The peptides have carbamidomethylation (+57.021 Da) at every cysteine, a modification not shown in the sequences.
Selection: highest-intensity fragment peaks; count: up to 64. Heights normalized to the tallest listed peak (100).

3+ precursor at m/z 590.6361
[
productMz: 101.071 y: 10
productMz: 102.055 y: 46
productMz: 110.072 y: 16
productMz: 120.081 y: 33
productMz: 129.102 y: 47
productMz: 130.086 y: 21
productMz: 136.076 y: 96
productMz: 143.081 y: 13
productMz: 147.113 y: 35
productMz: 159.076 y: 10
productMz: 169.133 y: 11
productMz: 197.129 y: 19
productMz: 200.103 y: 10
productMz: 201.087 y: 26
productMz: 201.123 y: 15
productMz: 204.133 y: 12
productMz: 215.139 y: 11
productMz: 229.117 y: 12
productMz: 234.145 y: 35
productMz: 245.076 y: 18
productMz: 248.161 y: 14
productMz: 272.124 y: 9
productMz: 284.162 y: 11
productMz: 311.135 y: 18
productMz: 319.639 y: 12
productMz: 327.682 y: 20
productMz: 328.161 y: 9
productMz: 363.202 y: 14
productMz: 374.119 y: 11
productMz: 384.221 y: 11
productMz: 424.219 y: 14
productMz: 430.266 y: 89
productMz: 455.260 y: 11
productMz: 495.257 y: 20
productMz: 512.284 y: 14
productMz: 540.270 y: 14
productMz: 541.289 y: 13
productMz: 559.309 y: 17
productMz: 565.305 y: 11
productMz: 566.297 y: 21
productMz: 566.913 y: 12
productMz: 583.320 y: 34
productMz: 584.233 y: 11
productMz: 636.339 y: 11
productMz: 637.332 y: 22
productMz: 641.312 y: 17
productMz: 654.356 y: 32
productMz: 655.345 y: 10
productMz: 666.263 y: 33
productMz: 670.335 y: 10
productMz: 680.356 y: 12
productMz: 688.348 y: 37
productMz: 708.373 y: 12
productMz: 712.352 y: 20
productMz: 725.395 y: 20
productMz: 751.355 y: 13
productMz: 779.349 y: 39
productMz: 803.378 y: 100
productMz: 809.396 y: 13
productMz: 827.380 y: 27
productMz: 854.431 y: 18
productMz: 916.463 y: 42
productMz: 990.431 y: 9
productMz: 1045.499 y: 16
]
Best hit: QAQLAAAAEIDEEPVSK, high, 99%
Formula: C75H124N20O29
Error: +1.2 ppm
Bonds covered: 13 of 16
From protein: Nascent polypeptide-associated complex subunit alpha (NACA, Q13765)
Position in protein: 50-66
Neutral mass: 1768.886 Da
Identified fragments:
  101.071 a1
  102.055 Imm-E
  129.102 y1-H2O
  130.086 y1-NH3
  143.081 AA internal
  147.113 y1
  169.133 PV-CO internal
  197.129 PV internal
  200.103 b2
  201.087 AE internal
  201.123 ID-CO internal
  229.117 ID internal
  234.145 y2
  245.076 DE internal
  272.124 AAE internal
  284.162 PVS internal
  311.135 b3-NH3
  328.161 b3
  374.119 DEE internal
  384.221 AQLA internal
  424.219 b4-NH3
  430.266 y4
  495.257 b5-NH3
  512.284 b5
  559.309 y5
  565.305 b6-H2O
  566.297 b6-NH3
  583.320 b6
  637.332 b7-NH3
  654.356 b7
  670.335 y6-H2O
  688.348 y6
  708.373 b8-NH3
  725.395 b8
  803.378 y7
  854.431 b9
  916.463 y8
  1045.499 y9

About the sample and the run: Organism(s): Homo sapiens. Experimental condition: material: colorectal tissue, microdissected cells (FFPE); clinical group: adenoma. MS/MS fragmentation: HCD.